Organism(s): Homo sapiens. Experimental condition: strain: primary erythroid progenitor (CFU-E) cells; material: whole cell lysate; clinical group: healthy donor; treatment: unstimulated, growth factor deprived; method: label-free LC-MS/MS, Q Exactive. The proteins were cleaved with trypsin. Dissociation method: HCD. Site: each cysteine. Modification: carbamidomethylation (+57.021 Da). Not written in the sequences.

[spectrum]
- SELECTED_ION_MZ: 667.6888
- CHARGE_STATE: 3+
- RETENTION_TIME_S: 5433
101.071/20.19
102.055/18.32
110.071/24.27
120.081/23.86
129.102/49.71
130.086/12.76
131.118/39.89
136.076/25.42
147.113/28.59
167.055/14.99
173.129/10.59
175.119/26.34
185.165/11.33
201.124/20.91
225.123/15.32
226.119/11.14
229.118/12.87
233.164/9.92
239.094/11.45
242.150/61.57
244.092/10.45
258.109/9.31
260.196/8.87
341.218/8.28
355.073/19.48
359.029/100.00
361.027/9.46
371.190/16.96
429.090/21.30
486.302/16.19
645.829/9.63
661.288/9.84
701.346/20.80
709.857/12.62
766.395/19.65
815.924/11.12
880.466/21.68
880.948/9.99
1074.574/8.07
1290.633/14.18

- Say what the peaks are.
  y1 +K: 147.113
y2 +I: 260.196
y9: 1074.574
y11 +SE: 1290.633
y11(2+): 645.829
y12(2+) +Q: 709.857
y13(2+) +L: 766.395
y14(2+) +V: 815.924
y15(2+) +E: 880.466
b2 +LQ: 242.150
b3 +E: 371.190
y1-18: 129.102
y1-17: 130.086
y12-17(2+): 701.346
b2-17: 225.123
VLQ internal: 341.218
imm. Q: 101.071
imm. E: 102.055

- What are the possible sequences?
  * LQEVLQSESDQLKENIK 0.99

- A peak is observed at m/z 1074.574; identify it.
  The identity of the m/z 1074.574 peak is y9: the last 9 residues (SDQLKENIK), charge 1+.

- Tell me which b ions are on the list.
  b2 and b3.

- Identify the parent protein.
  Centromere-associated protein E (CENPE, Q02224), residues 1450 to 1466.